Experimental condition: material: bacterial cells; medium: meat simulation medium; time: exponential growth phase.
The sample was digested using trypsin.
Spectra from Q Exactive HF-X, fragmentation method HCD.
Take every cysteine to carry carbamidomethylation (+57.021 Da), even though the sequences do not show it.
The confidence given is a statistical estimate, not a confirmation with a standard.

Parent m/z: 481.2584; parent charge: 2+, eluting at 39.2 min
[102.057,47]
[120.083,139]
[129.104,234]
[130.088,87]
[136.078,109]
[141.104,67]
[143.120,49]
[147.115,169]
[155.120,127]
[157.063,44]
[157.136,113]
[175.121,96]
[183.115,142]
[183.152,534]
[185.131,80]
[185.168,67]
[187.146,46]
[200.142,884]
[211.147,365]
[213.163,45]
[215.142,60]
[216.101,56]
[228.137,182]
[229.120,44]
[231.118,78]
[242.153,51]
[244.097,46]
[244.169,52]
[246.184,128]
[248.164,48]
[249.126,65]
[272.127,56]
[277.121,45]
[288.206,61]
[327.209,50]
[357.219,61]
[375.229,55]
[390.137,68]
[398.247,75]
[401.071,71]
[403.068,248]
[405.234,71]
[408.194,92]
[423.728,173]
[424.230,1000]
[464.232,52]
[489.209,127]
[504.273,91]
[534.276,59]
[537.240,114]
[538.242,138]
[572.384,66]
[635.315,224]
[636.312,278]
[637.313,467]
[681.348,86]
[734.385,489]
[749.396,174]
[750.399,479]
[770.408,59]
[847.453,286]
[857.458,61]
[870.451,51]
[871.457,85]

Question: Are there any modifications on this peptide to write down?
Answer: No, none to report.

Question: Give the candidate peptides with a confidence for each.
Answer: NIVMEEVK (confidence 0.99)

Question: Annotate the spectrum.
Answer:
102.057: immonium E
129.104: y1-H2O
130.088: y1-NH3
147.115: y1
200.142: a2
228.137: b2
246.184: y2
327.209: b3
357.219: y3-H2O
375.229: y3
390.137: int MEE
489.209: int VMEE
504.273: y4
635.315: y5
734.385: y6

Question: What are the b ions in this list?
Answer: b2 and b3.